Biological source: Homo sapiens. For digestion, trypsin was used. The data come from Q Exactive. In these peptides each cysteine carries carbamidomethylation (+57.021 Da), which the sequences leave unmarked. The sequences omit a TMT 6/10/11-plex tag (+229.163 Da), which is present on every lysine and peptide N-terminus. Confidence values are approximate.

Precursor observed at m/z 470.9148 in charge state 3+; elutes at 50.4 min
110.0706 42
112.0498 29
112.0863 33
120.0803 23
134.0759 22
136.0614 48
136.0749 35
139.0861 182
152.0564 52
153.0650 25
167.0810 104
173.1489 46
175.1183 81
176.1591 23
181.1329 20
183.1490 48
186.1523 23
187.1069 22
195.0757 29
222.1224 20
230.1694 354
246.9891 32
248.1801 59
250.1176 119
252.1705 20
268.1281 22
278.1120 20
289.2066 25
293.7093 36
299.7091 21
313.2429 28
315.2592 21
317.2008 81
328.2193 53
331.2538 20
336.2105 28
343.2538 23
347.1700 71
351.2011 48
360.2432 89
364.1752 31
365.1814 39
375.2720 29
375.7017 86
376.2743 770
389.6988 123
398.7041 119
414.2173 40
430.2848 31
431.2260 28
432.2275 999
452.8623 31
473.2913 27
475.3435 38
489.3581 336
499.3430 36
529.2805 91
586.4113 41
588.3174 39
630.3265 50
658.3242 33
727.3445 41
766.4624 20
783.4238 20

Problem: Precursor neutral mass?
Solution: The m/z less the proton mass (1.00728), all multiplied by 3, is 1409.723 Da.

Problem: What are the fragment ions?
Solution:
y1 +K 376.27
y2 +I 489.36
y3 +P 586.41
y3++ 293.71
b1 +S 317.20
b2 +D 432.23
b3 +P 529.28
b4 +E 658.32
y4-H3PO4++ 328.22
b2-H2O 414.22
b5-H3PO4 727.34
a1 289.21
a4 630.33
tag ion 230.17

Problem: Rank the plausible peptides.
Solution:
1. SDPES[Phospho]PIK (prob. 99%)

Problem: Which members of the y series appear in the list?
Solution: y1, y2 and y3.

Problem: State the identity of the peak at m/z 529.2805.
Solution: m/z 529.2805, ion b3, the first 3 residues (SDP), charge 1+.

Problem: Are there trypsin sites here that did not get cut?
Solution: It has none.